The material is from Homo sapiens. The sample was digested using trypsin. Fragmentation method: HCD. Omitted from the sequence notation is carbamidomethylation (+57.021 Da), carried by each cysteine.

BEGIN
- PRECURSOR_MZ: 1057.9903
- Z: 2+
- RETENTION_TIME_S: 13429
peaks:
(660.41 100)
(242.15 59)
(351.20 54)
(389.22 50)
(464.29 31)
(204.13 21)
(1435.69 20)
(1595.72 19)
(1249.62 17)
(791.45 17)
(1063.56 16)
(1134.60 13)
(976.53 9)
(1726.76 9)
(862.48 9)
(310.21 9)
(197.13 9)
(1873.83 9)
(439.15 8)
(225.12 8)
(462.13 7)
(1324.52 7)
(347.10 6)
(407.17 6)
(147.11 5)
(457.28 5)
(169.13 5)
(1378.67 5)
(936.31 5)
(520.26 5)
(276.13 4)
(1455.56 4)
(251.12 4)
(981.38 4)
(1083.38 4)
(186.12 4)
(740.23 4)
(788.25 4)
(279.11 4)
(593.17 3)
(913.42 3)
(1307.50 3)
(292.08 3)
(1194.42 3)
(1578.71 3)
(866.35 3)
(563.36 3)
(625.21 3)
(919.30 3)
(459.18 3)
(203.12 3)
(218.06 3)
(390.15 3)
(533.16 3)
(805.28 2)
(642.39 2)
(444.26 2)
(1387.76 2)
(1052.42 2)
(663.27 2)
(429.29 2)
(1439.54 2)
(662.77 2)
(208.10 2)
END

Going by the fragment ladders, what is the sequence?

For the precursor at m/z 1057.9903 in charge state 2+, the neutral mass is 2113.966 Da.

For the y series, read from the C-terminus and start from water plus a proton (19.018):
y1 147.11: +128.09 = K
y2 204.13: +57.02 = G
y3 351.20: +147.07 = F
y4 464.29: +113.09 = L/I
y5 563.36: +99.07 = V
y6 660.41: +97.05 = P
y7 791.45: +131.04 = M
y8 862.48: +71.03 = A
y9 976.53: +114.05 = N
y10 1063.56: +87.03 = S
y11 1134.60: +71.04 = A
y12 1249.62: +115.02 = D
y13 1378.67: +129.05 = E
y14 1435.69: +57.02 = G
y15 1595.72: +160.03 = C(+57.02)
y16 1726.76: +131.04 = M
y17 1873.83: +147.07 = F
Spacing between the final y ion and MH+: 241.14 = a gap consistent with L/I + Q

b ladder (N-terminus first), start = proton (1.007):
b2 242.15: +241.14 = a gap consistent with L/I + Q
b3 389.22: +147.07 = F
b4 520.26: +131.04 = M
b ion 866.35: +346.09 = a gap consistent with C(+57.02) + W
b ion 981.38: +115.03 = D
b ion 1052.42: +71.04 = A
b ion 1324.52: +272.10 = a gap, not read here
b ion 1455.56: +131.04 = M

Combined: [241.14 Da]FMCGEDASNAMPVLFGK. These steps give only the mass of each gap. Each L may be isoleucine.

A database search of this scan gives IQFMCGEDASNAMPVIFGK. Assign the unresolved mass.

241.14: IQ, 241.143 by calculation
Calculated mass 2113.964 Da; observed 2113.966 Da.

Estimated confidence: 0.99
Fragment ions:
* 147.11 = y1
* 169.13 = internal-PV-CO
* 186.12 = y2-H2O
* 197.13 = internal-PV
* 204.13 = y2
* 218.06 = internal-CG
* 225.12 = b2-NH3
* 242.15 = b2
* 251.12 = internal-FM-CO
* 276.13 = internal-QF
* 279.11 = internal-FM
* 292.08 = internal-MC
* 310.21 = internal-PVI
* 347.10 = internal-CGE
* 351.20 = y3
* 389.22 = b3
* 407.17 = internal-QFM
* 439.15 = internal-FMC
* 457.28 = internal-PVIF
* 462.13 = internal-CGED
* 464.29 = y4
* 520.26 = b4
* 563.36 = y5
* 660.41 = y6
* 791.45 = y7
* 862.48 = y8
* 866.35 = b7
* 976.53 = y9
* 981.38 = b8
* 1052.42 = b9
* 1063.56 = y10
* 1134.60 = y11
* 1249.62 = y12
* 1307.50 = b12-NH3
* 1324.52 = b12
* 1378.67 = y13
* 1435.69 = y14
* 1455.56 = b13
* 1595.72 = y15
* 1726.76 = y16
* 1873.83 = y17